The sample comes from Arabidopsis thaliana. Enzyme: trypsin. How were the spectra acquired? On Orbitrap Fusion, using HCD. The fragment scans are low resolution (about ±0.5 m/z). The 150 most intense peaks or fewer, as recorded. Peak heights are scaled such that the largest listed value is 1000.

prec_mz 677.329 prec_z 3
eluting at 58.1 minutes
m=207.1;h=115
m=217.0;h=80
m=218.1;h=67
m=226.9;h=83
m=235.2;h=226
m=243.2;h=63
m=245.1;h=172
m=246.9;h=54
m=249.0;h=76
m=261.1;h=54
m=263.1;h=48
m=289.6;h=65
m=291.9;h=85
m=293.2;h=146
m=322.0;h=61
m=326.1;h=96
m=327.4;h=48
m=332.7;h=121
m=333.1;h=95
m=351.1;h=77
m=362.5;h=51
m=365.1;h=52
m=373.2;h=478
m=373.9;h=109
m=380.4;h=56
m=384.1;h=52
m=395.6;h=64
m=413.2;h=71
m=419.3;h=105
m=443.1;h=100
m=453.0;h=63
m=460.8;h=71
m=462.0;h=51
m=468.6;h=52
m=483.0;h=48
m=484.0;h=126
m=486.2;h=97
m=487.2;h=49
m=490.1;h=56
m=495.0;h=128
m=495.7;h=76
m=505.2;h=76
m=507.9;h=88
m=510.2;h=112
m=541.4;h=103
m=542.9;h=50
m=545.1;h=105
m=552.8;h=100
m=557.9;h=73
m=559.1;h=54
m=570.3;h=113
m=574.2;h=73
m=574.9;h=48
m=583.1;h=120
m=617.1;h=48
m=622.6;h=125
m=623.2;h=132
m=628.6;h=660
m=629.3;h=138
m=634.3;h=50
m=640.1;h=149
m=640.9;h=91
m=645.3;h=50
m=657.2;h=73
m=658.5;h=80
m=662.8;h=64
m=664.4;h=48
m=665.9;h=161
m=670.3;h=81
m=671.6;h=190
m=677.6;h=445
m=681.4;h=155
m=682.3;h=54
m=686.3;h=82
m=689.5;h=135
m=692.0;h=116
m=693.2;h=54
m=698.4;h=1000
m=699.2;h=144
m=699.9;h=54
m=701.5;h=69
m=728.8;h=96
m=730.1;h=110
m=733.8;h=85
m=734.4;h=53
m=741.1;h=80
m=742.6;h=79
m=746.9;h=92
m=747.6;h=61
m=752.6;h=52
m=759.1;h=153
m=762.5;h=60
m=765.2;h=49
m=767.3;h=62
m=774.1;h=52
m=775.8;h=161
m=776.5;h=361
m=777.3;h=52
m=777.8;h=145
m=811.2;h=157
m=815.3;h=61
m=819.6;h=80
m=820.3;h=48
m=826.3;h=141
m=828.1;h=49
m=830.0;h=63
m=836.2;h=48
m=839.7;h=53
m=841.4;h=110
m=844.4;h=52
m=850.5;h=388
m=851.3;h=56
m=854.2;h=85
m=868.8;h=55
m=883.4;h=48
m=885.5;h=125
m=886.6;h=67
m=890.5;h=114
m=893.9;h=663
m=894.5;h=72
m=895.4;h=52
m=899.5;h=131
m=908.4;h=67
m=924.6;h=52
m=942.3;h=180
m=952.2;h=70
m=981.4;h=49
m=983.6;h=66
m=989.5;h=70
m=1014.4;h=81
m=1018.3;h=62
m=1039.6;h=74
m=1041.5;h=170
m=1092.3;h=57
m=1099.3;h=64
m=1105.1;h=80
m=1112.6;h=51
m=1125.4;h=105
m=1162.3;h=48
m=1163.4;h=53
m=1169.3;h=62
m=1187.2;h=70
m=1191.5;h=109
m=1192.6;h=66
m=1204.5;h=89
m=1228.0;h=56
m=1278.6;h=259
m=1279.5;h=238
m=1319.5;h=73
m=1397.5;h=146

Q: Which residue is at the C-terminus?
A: K (lysine).

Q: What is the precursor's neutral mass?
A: A neutral mass of 2028.965 Da follows from (m/z − 1.00728) × 3.

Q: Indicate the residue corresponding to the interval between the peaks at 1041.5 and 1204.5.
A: Observed 163.0, residue mass 163.1, matched to tyrosine (Y).

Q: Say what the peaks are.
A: 373.2 (y3 +PEK), 486.2 (y4 +L), 698.4 (y6 +PD), 989.5 (y8 +YK), 552.8 (y9 2+ +D), 1191.5 (y10 +S), 1278.6 (y11 +S), 640.1 (y11 2+), 689.5 (y12 2+ +V), 776.5 (y14 2+ +SS), 893.9 (y16 2+ +SF), 628.6 (y17 3+ +P), 245.1 (b2 +FP), 1041.5 (b10), 1204.5 (b11 +Y), 681.4 (y6-NH3), 908.4 (b9-H2O), 942.3 (b17 2+ or y17 2+), 671.6 (prec-H2O 3+), 682.3 (y6-NH3 iso1), 699.2 (y6 iso1), 1192.6 (y10 iso1), 1279.5 (y11 iso1)

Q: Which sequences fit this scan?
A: FPSFSSVSSDYKPDLPEK
How sure: near certain

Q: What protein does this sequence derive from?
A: Uncharacterized protein (AXX17_At5g17630, A0A178UIN7), residues 769 to 786; the same sequence is also encoded elsewhere (other genes: 4).

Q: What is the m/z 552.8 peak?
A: The signal at m/z 552.8 corresponds to y9 2+, namely the last 9 residues (DYKPDLPEK), charge 2+.